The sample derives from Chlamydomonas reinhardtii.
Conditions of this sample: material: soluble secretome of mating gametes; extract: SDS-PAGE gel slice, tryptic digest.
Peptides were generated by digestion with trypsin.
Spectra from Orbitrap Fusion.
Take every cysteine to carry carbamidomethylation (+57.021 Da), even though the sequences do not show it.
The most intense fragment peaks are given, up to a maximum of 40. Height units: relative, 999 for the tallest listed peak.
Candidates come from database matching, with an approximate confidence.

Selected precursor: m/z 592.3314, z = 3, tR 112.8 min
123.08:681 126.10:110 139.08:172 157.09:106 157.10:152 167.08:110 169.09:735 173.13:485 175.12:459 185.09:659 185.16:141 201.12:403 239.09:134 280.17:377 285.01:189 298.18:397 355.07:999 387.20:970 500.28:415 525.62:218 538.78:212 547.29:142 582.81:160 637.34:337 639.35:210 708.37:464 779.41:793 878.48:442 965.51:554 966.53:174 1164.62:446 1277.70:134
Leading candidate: LSPSLLAQSVAAHLPDR - high
PTMs: none
Chemical formula: C78H131N23O24
Theoretical neutral mass: 1773.9737 Da
Cleavages seen: 13 of 16
Source protein: Uncharacterized protein (CHLRE_03g185300v5, A8IRI7)
Explained peaks: int. SP-CO = 157.10, int. SP-H2O = 167.08, a2 = 173.13, y1 = 175.12, int. SP = 185.09, b2 = 201.12, b3-H2O = 280.17, b3 = 298.18, y3 = 387.20, y4 = 500.28, y15^3+ = 525.62, y10-NH3^2+ = 538.78, y10^2+ = 547.29, y11^2+ = 582.81, y5 = 637.34, y12^2+ = 639.35, y6 = 708.37, y7 = 779.41, y8 = 878.48, y9 = 965.51, y11 = 1164.62, y12 = 1277.70